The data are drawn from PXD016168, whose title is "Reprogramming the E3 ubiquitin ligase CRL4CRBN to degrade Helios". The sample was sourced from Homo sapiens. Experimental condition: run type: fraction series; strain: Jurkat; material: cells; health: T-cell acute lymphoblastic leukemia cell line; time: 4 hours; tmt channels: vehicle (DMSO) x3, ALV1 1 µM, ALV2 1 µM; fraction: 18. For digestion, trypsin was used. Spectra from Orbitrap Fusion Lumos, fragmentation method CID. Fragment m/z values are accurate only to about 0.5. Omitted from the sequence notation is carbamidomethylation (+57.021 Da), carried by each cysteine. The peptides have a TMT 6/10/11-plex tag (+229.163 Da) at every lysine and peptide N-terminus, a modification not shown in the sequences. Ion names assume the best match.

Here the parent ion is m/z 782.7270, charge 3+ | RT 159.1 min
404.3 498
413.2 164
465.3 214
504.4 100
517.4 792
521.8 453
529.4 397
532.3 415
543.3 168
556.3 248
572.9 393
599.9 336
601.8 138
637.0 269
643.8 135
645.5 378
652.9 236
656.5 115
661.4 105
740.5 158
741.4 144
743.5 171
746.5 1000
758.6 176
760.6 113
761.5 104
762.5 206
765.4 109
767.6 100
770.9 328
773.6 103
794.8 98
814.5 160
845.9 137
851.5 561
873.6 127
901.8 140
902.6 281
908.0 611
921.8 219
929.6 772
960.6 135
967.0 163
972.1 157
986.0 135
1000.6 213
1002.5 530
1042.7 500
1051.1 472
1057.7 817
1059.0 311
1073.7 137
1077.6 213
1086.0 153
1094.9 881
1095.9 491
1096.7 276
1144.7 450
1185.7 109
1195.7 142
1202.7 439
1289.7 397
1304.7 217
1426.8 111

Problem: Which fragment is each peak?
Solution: y4 404.3, y5 532.3, y6 645.5, y7 758.6, y8 873.6, y9 960.6, y10 1057.7, y10(2+) 529.4, y11 1144.7, y11(2+) 572.9, y12 1304.7, y12(2+) 652.9, b3 517.4, b5 743.5, b6 814.5, b7 929.6, b8 1042.7, b9 1202.7, b10 1289.7, b14(2+) 851.5, b15(2+) 908.0, b16(2+) 972.1, b17(2+) 1000.6, b18(2+) 1051.1, y7-18 740.5, b19-18(2+) 1077.6

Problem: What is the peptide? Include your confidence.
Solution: MGVPEADLCSPSDLLQGTAR
Probability correct: 0.99

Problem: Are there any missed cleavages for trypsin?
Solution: The peptide contains none.

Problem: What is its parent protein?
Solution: Leucine-rich repeat and calponin homology domain-containing protein 4 (LRCH4, O75427), residues 614 to 633.